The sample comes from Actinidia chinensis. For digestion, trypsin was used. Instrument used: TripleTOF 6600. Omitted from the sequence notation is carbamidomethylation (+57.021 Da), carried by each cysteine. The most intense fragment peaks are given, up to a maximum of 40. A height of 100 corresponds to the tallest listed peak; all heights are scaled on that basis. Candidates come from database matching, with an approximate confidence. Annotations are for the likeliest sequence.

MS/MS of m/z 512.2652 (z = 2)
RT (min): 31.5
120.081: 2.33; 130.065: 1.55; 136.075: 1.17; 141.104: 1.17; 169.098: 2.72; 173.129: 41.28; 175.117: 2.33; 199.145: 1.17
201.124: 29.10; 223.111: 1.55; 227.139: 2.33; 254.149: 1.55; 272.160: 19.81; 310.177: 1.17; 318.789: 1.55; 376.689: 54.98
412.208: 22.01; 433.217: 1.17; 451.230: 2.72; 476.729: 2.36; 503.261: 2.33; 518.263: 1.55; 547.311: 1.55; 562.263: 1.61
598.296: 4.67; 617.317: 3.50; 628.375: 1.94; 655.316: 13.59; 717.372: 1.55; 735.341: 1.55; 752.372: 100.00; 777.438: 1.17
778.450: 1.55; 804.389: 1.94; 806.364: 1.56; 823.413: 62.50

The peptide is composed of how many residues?
9 residues long.

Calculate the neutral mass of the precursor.
1022.516 Da; that is (m/z − 1.00728) times 2.

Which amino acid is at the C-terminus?
Arginine, i.e. R.

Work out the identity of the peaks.
y1 = 175.117 | y3 = 451.230 | y4 = 598.296 | y5 = 655.316 | y6 = 752.372 | y6²⁺ = 376.689 | y7 = 823.413 | y7²⁺ = 412.208 | b2 = 201.124 | b3 = 272.160 | y3-H2O = 433.217 | y6-NH3 = 735.341 | b3-H2O = 254.149 | a2 = 173.129 | precursor-H2O²⁺ = 503.261 | AP internal = 169.098 | imm(F) = 120.081

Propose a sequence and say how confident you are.
SIAPGFFER [99%]

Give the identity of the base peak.
Assignment for m/z 752.372: y6, i.e. the last 6 residues (PGFFER), charge 1+.